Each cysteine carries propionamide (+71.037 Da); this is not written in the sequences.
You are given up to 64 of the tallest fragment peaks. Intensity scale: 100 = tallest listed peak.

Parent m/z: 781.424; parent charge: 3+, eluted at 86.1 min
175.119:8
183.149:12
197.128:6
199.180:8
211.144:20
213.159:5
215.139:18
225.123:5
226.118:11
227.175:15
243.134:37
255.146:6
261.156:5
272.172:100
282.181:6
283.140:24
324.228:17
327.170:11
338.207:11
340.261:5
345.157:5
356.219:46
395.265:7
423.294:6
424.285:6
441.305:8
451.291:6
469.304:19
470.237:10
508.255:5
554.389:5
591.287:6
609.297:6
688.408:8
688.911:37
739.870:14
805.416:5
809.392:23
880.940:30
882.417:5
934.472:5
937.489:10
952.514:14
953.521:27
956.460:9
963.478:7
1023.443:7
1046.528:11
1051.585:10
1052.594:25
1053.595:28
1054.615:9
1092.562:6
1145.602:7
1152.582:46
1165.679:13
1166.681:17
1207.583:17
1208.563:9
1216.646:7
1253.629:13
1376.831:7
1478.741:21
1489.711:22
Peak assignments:
* 175.119 = y_1
* 272.172 = y_2
* 809.392 = y_7
* 956.460 = y_8
* 1152.582 = y_10
* 1253.629 = y_11
* 1478.741 = y_13
* 739.870 = y_13++
* 880.940 = y_16++
* 937.489 = y_17++
* 243.134 = b_2
* 356.219 = b_3
* 469.304 = b_4
* 255.146 = y_2-NH3
* 225.123 = b_2-H2O
* 338.207 = b_3-H2O
* 451.291 = b_4-H2O
* 215.139 = a_2
* 441.305 = a_4
* 183.149 = int LP-CO
* 197.128 = int PV
* 199.180 = int LL-CO
* 211.144 = int LP
* 226.118 = int QP
* 227.175 = int LL
* 283.140 = int PGQ
* 324.228 = int LLP
* 340.261 = int LLL
* 508.255 = int PGQPQ
* 609.297 = int PGQPQT
Assignment: ELLLLPGQPQTPVFPSTHDPR
Confidence: 99%
Monoisotopic mass: 2341.2430 Da; Bonds covered: 11 of 20; Protein match: Histone-lysine N-methyltransferase SETD1B (SETD1B, Q9UPS6); Protein positions: 1548-1568; Residues the ladder does not order: E1-L2, P6-Q8, P9-Q10, P12-V13, P15-D19

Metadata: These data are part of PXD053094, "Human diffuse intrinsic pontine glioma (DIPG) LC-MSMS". Species of origin: Homo sapiens. The peptides result from digestion with trypsin. Spectra were acquired by HCD fragmentation; the instrument was Q Exactive HF.